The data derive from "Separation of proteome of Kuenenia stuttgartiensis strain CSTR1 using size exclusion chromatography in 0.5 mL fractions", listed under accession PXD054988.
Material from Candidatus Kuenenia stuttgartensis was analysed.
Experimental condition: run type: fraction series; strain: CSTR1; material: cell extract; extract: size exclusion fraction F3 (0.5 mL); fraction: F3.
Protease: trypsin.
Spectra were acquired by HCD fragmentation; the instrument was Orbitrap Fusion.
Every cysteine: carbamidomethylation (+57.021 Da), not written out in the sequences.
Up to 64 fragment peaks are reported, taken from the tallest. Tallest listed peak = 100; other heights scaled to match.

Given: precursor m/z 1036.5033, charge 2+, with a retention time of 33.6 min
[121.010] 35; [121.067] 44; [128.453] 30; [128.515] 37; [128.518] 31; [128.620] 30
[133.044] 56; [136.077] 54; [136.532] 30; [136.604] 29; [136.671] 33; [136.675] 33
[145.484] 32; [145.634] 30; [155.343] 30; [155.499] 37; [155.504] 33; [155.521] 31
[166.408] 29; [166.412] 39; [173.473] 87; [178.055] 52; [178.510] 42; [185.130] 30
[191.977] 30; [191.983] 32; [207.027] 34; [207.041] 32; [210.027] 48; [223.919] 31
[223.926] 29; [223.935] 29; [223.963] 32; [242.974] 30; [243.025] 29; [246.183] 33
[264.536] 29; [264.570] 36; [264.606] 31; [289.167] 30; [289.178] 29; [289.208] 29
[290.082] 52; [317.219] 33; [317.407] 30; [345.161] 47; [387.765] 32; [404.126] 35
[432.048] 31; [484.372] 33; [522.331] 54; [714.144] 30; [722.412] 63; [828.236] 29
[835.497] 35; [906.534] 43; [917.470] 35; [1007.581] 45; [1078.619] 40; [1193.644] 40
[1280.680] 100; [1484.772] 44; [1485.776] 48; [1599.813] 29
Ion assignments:
  246.183 y2 +VK
  522.331 y4 +YL
  722.412 y6 +AE
  835.497 y7 +L
  906.534 y8 +A
  1007.581 y9 +T
  1078.619 y10 +A
  1193.644 y11 +D
  1280.680 y12 +S
  1484.772 y14 +GF
  185.130 b2 +LA
  345.161 b3 +C
  404.126 internal-CEN
  133.044 Imm-C(cam)
  136.077 Imm-Y
  1485.776 y14+i
Possible sequences: {"LACENGFSDATALAEYLVK": "near certain"}
Elemental formula: C91H142N22O31S; Precursor mass error: -0.6 ppm; Matched intensity: 32%; Bonds covered: 12 of 18; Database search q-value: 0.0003; Protein's organism: Kuenenia stuttgartiensis; Observed mass: 2070.992 Da; Order not fixed by the main ion series: L1-A2, E4-N5, G6-F7, A14-E15, Y16-L17, V18-K19